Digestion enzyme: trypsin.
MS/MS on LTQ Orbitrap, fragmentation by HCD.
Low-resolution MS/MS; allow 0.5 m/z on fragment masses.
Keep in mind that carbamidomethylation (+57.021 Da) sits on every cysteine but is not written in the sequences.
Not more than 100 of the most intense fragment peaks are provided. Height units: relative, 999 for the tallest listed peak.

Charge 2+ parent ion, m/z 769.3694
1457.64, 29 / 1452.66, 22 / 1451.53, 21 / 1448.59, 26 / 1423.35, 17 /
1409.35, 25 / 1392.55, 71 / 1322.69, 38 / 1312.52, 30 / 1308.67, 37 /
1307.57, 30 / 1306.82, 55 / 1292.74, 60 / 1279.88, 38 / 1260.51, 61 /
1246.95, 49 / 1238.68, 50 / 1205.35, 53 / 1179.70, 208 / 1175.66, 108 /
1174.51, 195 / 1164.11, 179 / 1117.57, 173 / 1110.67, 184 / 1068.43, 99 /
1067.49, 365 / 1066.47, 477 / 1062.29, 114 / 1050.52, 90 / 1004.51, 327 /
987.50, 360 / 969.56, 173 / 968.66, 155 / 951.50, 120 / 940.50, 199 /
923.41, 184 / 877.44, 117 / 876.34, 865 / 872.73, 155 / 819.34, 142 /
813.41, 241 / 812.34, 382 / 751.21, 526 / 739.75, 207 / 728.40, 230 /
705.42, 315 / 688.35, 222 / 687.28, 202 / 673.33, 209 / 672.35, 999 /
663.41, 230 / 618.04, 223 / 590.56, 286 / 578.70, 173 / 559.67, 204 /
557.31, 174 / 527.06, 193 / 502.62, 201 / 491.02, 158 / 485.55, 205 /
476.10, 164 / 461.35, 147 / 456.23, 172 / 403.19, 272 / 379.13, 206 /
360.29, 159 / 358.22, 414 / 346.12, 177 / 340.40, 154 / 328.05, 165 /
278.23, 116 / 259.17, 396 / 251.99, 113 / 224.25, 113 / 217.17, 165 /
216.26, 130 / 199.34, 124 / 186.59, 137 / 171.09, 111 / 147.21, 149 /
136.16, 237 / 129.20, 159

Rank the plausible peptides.
ESFGLQGM[Oxidation]PNSGGLK
Est. probability: 99%
Alternative assignments: none close

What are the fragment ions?
y(1)-H2O at 129.20 | y(1) at 147.21 | b(2) at 217.17 | b(3)-H2O at 346.12 | b(4)-H2O at 403.19 | y(5) at 461.35 | y(6)-H2O at 557.31 | y(7) at 672.35 | y(7) isotope at 673.33 | y(8) at 819.34 | y(9) at 876.34 | y(9) isotope at 877.44 | y(10) at 1004.51 | y(11) at 1117.57 | y(12) at 1174.51 | y(12) isotope at 1175.66 | b(13)-H2O at 1260.51

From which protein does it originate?
Fatty-acid amide hydrolase 2-B (faah2b, Q05AM4), residues 129 to 143.

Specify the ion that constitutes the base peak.
The peak at m/z 672.35 is the ion y(7), which here means the last 7 residues (PNSGGLK), charge 1+.

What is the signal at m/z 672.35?
At m/z 672.35: y(7), corresponding to the last 7 residues (PNSGGLK), charge 1+.

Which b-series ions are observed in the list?
b2.